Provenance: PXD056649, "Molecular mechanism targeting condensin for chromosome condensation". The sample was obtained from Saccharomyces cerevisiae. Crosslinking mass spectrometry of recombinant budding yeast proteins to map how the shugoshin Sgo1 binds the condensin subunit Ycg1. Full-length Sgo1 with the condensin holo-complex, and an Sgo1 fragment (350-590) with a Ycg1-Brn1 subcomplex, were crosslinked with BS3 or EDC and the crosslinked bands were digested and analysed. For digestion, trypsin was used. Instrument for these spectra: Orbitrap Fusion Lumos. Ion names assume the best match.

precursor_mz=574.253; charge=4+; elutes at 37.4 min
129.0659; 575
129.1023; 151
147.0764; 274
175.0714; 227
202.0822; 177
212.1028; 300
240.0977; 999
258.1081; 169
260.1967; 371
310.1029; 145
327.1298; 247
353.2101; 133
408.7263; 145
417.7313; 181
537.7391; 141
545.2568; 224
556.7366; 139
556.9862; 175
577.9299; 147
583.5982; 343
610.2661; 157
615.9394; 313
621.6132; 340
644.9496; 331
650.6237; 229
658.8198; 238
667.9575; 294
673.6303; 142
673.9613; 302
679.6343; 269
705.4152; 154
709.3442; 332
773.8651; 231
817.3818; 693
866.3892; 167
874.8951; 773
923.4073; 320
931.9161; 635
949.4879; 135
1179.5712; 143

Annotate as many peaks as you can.
y(2) 260.20; y(6) 705.42; y(6)++ 353.21; y(7)++ 417.73; y(8) 949.49; y(10) 1179.57; y(11)++ 658.82; y(12)++ 709.34; y(13)++ 773.87; y(14)++ 817.38; y(14)+++ 545.26; y(15)++ 874.90; y(15)+++ 583.60; y(16)++ 931.92; y(16)+++ 621.61; y(17)+++ 650.62; y(18)+++ 679.63; b(2) 258.11; y(1)-H2O 129.10; y(7)-H2O++ 408.73; y(15)-NH3++ 866.39; y(16)-NH3++ 923.41; b(2)-H2O 240.10; b(3)-H2O 327.13; int(SS-CO) 147.08; int(SS) 175.07; int(SN) 202.08

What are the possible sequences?
EQSSNDSETHTEDESTKELK (99%)

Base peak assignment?
Ion: b(2)-H2O. m/z: 240.0977. Corresponds to the first 2 residues (EQ), charge 1+ after loss of water.